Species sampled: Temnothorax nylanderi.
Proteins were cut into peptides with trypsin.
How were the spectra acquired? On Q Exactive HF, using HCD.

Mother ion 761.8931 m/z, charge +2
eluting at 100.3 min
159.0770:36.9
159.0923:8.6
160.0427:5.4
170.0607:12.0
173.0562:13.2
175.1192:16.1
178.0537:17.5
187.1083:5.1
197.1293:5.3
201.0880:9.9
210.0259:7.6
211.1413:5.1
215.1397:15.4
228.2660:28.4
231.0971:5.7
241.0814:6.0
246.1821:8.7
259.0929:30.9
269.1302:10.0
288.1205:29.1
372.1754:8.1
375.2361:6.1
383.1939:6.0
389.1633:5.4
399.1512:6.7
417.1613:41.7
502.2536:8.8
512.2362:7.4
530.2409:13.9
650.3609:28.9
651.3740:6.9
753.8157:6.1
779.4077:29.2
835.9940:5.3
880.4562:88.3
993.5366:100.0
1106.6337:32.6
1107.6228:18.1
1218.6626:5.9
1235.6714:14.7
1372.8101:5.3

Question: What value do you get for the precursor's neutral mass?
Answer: 1521.772 Da = 2 × (m/z − 1.00728).

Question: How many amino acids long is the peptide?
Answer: It contains 13 residues.

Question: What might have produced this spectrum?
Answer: SAEEILTEFQSLR
ID confidence: very high, 99%

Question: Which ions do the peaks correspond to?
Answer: 159.0770 is b2; 175.1192 is y1; 197.1293 is LT-H2O internal; 201.0880 is AE internal; 215.1397 is LT internal; 231.0971 is TE internal; 241.0814 is EE-H2O internal; 259.0929 is EE internal; 288.1205 is b3; 372.1754 is EEI internal; 375.2361 is y3; 399.1512 is b4-H2O; 417.1613 is b4; 502.2536 is a5; 512.2362 is b5-H2O; 530.2409 is b5; 650.3609 is y5; 779.4077 is y6; 880.4562 is y7; 993.5366 is y8; 1106.6337 is y9; 1235.6714 is y10

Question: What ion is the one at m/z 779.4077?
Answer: m/z 779.4077, ion y6, the last 6 residues (EFQSLR), charge 1+.

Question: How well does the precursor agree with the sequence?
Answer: The error is +2.7 ppm, given a calculated m/z of 761.8910.